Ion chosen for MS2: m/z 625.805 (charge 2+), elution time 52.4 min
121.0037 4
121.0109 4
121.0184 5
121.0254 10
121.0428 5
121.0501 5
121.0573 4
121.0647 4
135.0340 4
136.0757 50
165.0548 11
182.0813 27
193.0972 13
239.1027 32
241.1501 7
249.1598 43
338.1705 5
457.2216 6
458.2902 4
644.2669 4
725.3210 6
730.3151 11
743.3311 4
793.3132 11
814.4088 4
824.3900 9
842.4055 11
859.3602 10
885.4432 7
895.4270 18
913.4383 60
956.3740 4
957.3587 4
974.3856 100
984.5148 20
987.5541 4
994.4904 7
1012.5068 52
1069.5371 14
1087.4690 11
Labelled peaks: 136.08: imm(Y) | 182.08: y1 | 239.10: y2 | 338.17: y3 | 457.22: b8^2 | 644.27: b5 | 725.32: b6-H2O | 743.33: b6 | 814.41: a7 | 824.39: b7-H2O | 842.41: b7 | 885.44: a8 | 895.43: b8-H2O | 913.44: b8 | 984.51: a9 | 994.49: b9-H2O | 1012.51: b9 | 1069.54: b10
Suggested sequence: EENDRVVAVGY
Est. probability: 99%
Mods: none; Molecular formula: C53H83N15O20; Intensity explained: 55%; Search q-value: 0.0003; Protein match: Ras GTPase-activating-like protein IQGAP2 (IQGAP2, Q13576); Organism: Homo sapiens; Order not fixed by the main ion series: E1-R5

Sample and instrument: Derived from Homo sapiens. The peptides were not produced by a protease digestion step. The instrument was Orbitrap Ascend.